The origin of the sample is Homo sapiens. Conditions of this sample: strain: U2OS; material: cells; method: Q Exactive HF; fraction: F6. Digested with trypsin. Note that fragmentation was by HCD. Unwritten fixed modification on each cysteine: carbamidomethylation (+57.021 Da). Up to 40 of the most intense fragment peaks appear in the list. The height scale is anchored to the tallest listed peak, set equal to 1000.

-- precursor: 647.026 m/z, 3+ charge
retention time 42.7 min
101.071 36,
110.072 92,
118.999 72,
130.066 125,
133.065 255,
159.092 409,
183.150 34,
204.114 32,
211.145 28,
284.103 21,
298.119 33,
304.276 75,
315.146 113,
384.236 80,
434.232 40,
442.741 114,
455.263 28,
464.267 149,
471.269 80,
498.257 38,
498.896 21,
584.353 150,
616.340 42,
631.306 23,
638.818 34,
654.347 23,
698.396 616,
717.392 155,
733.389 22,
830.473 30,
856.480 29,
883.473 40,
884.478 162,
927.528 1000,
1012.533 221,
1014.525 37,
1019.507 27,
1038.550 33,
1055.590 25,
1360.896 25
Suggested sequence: RQVSLNWQPLTLQEAR
Reliability: 99%
Alternative assignments: none in contention
Modified residues: none; Molecular formula: C85H139N27O25; Bonds covered: 9 of 15; From protein: Latent-transforming growth factor beta-binding protein 4 (LTBP4, Q8N2S1); Organism: Homo sapiens; Neutral mass: 1938.056 Da; Residues the ladder does not order: R1-V3, L12-R16
Annotated peaks: y5+ at 616.34; y6+ at 717.39; y7+ at 830.47; y8+ at 927.53; y8++ at 464.27; y9+ at 1055.59; b3+ at 384.24; b4+ at 471.27; b5+ at 584.35; b6+ at 698.40; b7+ at 884.48; b7++ at 442.74; b8+ at 1012.53; y8-H2O++ at 455.26; y15-NH3++ at 883.47; b7-NH3++ at 434.23; b8-NH3++ at 498.26; a7+ at 856.48; internal PL-CO at 183.15; internal PL at 211.15; internal WQ at 315.15; immonium Q at 101.07; immonium W at 159.09